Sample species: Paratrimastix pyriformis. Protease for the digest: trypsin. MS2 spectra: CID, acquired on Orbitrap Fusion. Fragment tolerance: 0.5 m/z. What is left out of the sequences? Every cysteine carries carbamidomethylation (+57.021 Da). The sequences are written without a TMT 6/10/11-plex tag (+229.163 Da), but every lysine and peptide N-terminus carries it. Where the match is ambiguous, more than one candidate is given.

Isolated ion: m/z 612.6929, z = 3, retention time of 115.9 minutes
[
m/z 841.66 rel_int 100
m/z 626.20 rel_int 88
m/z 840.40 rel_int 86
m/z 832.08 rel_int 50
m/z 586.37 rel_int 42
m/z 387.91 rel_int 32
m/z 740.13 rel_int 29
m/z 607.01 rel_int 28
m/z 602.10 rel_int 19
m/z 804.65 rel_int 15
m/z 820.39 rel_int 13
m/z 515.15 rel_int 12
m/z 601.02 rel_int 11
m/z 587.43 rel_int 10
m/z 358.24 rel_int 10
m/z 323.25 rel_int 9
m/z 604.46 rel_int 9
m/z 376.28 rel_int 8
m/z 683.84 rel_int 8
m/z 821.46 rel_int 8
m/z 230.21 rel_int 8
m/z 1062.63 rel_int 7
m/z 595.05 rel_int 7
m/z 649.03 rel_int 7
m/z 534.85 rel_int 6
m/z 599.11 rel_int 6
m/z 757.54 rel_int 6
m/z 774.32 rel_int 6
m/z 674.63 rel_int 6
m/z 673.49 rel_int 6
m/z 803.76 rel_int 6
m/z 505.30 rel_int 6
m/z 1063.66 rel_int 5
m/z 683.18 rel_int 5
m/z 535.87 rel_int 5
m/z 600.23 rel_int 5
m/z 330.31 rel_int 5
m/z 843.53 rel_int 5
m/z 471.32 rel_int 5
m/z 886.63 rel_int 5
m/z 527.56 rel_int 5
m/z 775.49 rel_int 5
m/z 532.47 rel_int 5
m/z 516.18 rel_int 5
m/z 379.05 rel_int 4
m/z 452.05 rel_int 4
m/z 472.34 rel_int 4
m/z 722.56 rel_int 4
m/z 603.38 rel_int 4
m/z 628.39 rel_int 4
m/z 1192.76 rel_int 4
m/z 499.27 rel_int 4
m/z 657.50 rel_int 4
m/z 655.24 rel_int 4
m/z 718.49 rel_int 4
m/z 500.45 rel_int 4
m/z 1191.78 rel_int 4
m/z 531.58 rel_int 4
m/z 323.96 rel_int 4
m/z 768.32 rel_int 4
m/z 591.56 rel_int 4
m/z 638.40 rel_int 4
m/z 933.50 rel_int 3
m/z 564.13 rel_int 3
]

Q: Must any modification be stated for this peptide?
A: None.

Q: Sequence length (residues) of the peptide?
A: Number of residues: 11.

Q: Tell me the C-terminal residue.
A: Arginine (R)

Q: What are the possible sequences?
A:
1. QIDSFLEEIKR (prob. 0.99)

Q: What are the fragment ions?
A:
- 532.47: y2
- 323.25: y3++
- 387.91: y4++
- 626.20: y8++
- 683.84: y9++
- 740.13: y10++
- 358.24: b1
- 471.32: b2
- 586.37: b3
- 673.49: b4
- 820.39: b5
- 933.50: b6
- 1062.63: b7
- 1191.78: b8
- 757.54: y4-NH3
- 330.31: a1
- 607.01: p-H2O+++
- 587.43: b3 13C
- 821.46: b5 13C
- 1063.66: b7 13C